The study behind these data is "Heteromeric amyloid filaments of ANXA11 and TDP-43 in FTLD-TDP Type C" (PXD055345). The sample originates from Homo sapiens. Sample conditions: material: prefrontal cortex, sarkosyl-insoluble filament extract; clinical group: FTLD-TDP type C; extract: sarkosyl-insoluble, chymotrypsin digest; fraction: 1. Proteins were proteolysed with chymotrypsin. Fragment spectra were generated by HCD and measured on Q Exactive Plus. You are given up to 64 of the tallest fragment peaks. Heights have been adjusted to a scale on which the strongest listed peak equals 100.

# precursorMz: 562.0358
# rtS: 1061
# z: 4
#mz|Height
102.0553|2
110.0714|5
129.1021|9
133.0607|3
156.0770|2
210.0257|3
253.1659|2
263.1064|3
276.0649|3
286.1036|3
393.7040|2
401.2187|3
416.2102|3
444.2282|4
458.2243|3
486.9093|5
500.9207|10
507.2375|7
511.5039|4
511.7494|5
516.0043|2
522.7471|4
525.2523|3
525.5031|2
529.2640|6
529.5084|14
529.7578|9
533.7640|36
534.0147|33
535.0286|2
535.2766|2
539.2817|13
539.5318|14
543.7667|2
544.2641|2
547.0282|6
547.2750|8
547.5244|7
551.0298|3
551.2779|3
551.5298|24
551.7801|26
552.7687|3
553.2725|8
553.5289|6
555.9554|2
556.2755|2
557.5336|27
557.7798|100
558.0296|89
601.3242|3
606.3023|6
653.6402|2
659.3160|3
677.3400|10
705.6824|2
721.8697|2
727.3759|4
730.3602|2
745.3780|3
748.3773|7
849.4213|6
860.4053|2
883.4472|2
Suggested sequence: LRARC[Carbamidomethyl]EEESRGREGAERAL
Confidence: probable, 90%
Close rivals: n/a
Modified residues: carbamidomethylation on C5; Mass error: -0.0 ppm; Bonds covered: 6 of 18; Organism: Homo sapiens; Cleavage: one end was not made by the enzyme; Order not fixed by the main ion series: A3-E6, S9-R12, E13-L19
Explained peaks: [(557.7798, "p-17^4+"), (558.0296, "p-17^4+ iso1"), (533.7640, "y18^4+"), (534.0147, "y18^4+ iso1"), (557.5336, "p-18^4+"), (500.9207, "b12^3+"), (727.3759, "y7-18"), (522.7471, "b8^2+"), (444.2282, "y12^3+"), (601.3242, "y11^2+"), (401.2187, "y11^3+"), (745.3780, "y7"), (458.2243, "b7^2+"), (659.3160, "y17^3+"), (102.0553, "E immonium"), (253.1659, "b2-17"), (730.3602, "y13^2+"), (393.7040, "b6^2+")]